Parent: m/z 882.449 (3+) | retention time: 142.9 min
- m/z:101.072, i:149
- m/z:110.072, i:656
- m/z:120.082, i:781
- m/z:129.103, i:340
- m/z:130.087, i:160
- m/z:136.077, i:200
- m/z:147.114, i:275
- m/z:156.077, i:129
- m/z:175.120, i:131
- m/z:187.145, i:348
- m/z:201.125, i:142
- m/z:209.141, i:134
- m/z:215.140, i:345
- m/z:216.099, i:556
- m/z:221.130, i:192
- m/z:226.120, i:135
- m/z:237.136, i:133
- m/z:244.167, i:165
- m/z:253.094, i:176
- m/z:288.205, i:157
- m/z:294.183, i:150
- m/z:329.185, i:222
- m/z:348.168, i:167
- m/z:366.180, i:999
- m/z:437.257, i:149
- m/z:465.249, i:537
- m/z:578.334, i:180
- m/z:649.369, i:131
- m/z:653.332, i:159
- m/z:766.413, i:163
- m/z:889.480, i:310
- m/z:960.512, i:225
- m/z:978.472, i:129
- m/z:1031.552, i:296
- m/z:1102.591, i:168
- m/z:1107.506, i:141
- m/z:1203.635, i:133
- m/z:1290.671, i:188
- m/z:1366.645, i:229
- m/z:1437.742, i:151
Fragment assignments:
147.11 → y1 +K
294.18 → y2 +F
653.33 → y6
766.41 → y7 +L
1366.65 → y12
366.18 → b3 +IDH
465.25 → b4 +V
578.33 → b5 +I
649.37 → b6 +A
129.10 → y1-H2O
130.09 → y1-NH3
348.17 → b3-H2O
201.13 → a2
437.26 → a4
209.14 → int HV-CO
237.14 → int HV
253.09 → int DH
110.07 → imm(H)
120.08 → imm(F)
Best hit: IDHVIAGAAGNFLSDFNHLSSNAFK (good)
PTMs: none
Formula: C119H177N33O36
Monoisotopic mass: 2644.3034 Da
Backbone bonds with an ion: 9 of 24
From protein: 2,4-dienoyl-CoA reductase [(3E)-enoyl-CoA-producing] (SPS20, Q59SL5)
Residues: 103-127
Neutral mass: 2644.325 Da

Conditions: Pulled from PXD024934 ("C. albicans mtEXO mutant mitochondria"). Sample origin: Candida albicans. The sample: material: isolated mitochondria; extract: FASP trypsin digest. Protease: trypsin. The instrument was LTQ Orbitrap Elite, and the fragmentation method was HCD.